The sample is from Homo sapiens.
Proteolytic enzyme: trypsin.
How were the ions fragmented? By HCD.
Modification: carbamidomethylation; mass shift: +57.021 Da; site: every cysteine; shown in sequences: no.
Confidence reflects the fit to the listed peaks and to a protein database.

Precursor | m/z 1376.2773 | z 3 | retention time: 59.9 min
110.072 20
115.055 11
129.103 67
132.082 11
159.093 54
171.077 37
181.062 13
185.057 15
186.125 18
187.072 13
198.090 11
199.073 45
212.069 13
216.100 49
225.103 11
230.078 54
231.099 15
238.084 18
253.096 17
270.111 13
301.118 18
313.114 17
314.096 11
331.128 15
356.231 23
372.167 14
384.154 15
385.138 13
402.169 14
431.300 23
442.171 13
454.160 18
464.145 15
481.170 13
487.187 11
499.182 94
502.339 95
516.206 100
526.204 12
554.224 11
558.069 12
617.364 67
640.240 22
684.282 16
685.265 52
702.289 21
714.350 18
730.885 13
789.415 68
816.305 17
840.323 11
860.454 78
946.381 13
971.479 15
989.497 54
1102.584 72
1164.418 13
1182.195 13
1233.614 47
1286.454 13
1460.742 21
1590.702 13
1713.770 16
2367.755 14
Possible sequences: {"NTDNAWMETEAVNYHDETGEIMDNLMLEAGDDAGKVK": "80%", "NTDANWMETEAVNYHDETGEIMDNLMLEAGDDAGKVK": "10%"}
The peaks leave doubt about the order of one residue pair.
Fragment ions (best match):
H immonium	110.072
y1-H2O	129.103
W immonium	159.093
int GK	186.125
int GE	187.072
b2-H2O	198.090
b2-NH3	199.073
b2	216.100
int DN	230.078
int ET	231.099
int HD	253.096
int DNA	301.118
b3-H2O	313.114
b3-NH3	314.096
b3	331.128
int AGKV	356.231
int NAW	372.167
y4	431.300
b5-NH3	499.182
y5	502.339
b5	516.206
y6	617.364
b6-H2O	684.282
b6-NH3	685.265
b6	702.289
y14++	730.885
y8	789.415
b7-NH3	816.305
y9	860.454
b16++	946.381
y10-H2O	971.479
y10	989.497
y11	1102.584
y12	1233.614
y14	1460.742